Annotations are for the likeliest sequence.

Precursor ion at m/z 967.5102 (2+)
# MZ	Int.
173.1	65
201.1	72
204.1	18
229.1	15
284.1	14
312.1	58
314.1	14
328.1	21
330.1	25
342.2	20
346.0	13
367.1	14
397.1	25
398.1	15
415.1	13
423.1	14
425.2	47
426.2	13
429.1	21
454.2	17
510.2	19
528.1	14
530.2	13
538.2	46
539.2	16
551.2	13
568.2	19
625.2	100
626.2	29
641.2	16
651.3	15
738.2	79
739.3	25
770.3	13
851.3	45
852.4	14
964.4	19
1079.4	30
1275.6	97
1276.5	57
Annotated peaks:
- y2 +GK, 204.1
- y3 +Y, 367.1
- y4 +S, 454.2
- y5 +N, 568.2
- y6 +G, 625.2
- y7 +I, 738.2
- y8 +L, 851.3
- y9 +L, 964.4
- y10 +D, 1079.4
- y12 +PV, 1275.6
- b2 +SL, 201.1
- b3 +L, 314.1
- b4 +D, 429.1
- b5 +T, 530.2
- y5-NH3, 551.2
- b6-H2O, 641.2
- a2, 173.1
- y6 13C, 626.2
- y7 13C, 739.3
- y8 13C, 852.4
- y12 13C, 1276.5
Matches:
- SLLDTEPVDLLIGNSYGK, probability 99%
Formula: C86H140N20O30 | Theoretical neutral mass: 1933.0044 Da | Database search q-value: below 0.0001 | Protein: Nitrogenase molybdenum-iron protein beta chain (nifK, O84930) | Location: 428-445 | Stretches of unproven order: S1-L2, P7-V8, G17-K18

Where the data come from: The sample was sourced from Trichodesmium erythraeum IMS101. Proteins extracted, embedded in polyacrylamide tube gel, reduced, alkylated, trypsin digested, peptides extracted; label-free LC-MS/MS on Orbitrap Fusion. Sample conditions: strain: IMS101. Proteins were cut into peptides with trypsin. Tandem mass spectra were obtained on Orbitrap Fusion. The fragment scans are low resolution (about ±0.5 m/z).